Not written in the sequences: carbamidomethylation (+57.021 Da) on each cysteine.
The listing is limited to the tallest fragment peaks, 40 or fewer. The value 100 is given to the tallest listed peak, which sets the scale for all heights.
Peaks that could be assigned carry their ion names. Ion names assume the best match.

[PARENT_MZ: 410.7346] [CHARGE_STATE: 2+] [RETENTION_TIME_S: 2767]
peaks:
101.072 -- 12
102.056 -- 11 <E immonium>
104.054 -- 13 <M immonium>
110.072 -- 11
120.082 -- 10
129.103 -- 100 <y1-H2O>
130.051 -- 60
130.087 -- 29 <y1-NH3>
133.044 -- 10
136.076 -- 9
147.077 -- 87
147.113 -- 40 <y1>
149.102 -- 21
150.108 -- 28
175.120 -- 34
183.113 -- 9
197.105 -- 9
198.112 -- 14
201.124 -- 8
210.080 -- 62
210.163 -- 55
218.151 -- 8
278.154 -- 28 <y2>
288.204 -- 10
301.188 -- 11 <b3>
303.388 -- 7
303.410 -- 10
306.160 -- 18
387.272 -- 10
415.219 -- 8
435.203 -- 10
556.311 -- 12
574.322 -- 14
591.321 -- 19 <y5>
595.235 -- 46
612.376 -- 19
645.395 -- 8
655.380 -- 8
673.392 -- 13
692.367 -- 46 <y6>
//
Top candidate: KTALEMK 99%
Calculated mass: 819.4524 Da
Precursor error: +2.7 ppm
Protein match: GH02741p3 (Dmel\CG42380, B7YZN4)
Position in protein: 56-62
Species: Drosophila melanogaster
Order not fixed by the main ion series: L4-E5

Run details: The sample derives from Drosophila melanogaster. The proteins had been digested by trypsin. Fragmentation mode: HCD.